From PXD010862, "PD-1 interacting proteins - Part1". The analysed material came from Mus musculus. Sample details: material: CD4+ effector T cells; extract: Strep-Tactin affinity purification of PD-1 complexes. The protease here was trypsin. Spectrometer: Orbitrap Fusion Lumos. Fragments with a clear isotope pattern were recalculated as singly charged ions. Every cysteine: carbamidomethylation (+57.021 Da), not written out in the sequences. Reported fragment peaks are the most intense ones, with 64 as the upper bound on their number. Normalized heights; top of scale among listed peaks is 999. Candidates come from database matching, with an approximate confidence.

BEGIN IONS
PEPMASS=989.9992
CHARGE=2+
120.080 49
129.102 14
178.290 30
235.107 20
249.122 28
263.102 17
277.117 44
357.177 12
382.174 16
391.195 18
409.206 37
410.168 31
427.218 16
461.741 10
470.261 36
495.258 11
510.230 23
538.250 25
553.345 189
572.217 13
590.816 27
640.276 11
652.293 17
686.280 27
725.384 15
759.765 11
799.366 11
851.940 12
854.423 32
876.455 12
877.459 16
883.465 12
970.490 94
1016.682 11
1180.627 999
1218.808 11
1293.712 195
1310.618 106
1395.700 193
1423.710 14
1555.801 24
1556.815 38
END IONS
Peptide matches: {"EFFN(+0.98)FLPLSSQDPAPIR": "90%"}
Molecular formula: C93H135N21O27; Calculated monoisotopic mass: 1977.9836 Da; Precursor error: +0.1 ppm; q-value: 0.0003; Organism: Mus musculus
Assignments: 120.080 imm(F), 235.107 int(FN(+0.98)-28), 249.122 a(2), 263.102 int(FN(+0.98)), 277.117 b(2), 410.168 int(FFN(+0.98)), 553.345 y(5), 590.816 y(11)(2+), 686.280 b(5), 799.366 b(6), 851.940 y(15)(2+), 883.465 y(8), 970.490 y(9), 1180.627 y(11), 1293.712 y(12), 1555.801 y(14), 1556.815 y(14)+i